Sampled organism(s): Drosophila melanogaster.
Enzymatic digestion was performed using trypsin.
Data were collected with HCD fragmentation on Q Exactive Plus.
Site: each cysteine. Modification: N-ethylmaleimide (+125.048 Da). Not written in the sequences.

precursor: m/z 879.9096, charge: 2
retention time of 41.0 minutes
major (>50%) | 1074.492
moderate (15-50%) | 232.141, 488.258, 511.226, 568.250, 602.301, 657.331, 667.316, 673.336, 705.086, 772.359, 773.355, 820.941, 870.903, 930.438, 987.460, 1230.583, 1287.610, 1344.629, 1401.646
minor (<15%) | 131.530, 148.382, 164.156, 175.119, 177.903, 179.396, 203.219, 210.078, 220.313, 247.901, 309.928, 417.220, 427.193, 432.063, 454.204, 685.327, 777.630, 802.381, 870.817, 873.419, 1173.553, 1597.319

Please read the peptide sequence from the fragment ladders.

The precursor sits at m/z 879.9096 with charge 2+, so the neutral mass is 1757.805 Da.

Here is the y series, read from the C-terminus and starting from water plus a proton (19.018):
y1 175.119: +156.101 = R
y2 232.141: +57.022 = G
y4 417.220: +185.079 = a gap that may be A + N, or G + Q (this step gives no order)
y5 488.258: +71.038 = A
y6 602.301: +114.043 = N
y7 673.336: +71.035 = A
y8 802.381: +129.045 = perhaps E
y9 873.419: +71.038 = A
y10 930.438: +57.019 = G
y11 987.460: +57.022 = G
y12 1074.492: +87.032 = S
y13 1173.553: +99.061 = V
y14 1230.583: +57.030 = G
y15 1287.610: +57.027 = G
y16 1344.629: +57.019 = G
y17 1401.646: +57.017 = G
From the last y ion to the whole peptide (MH+): 357.17 = an open gap

b series | from N-terminus | start H+ (1.007):
b 685.327: +684.320 = an open gap
b 772.359: +87.032 = S

What the steps support is {357.17}GGGGVSGGA{129.045}ANA{185.079}GR; they leave the rest open.

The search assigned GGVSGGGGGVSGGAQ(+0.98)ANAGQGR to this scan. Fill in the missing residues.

357.17: GGVSG, 357.165 by calculation
129.045: Q(+0.98), 129.043 by calculation
185.079: GQ, 185.080 by calculation
Its calculated mass is 1757.804 Da, and the precursor gives 1757.805.

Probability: 0.99
Peak labels:
175.119  y1
232.141  y2
417.220  y4
488.258  y5
602.301  y6
673.336  y7
802.381  y8
873.419  y9
930.438  y10
987.460  y11
1074.492  y12
1173.553  y13
1230.583  y14
1287.610  y15
1344.629  y16
1401.646  y17
773.355  y19++
685.327  b10
772.359  b11
454.204  b7-H2O
511.226  b8-H2O
568.250  b9-H2O
667.316  b10-H2O
657.331  a10
870.903  p-H2O++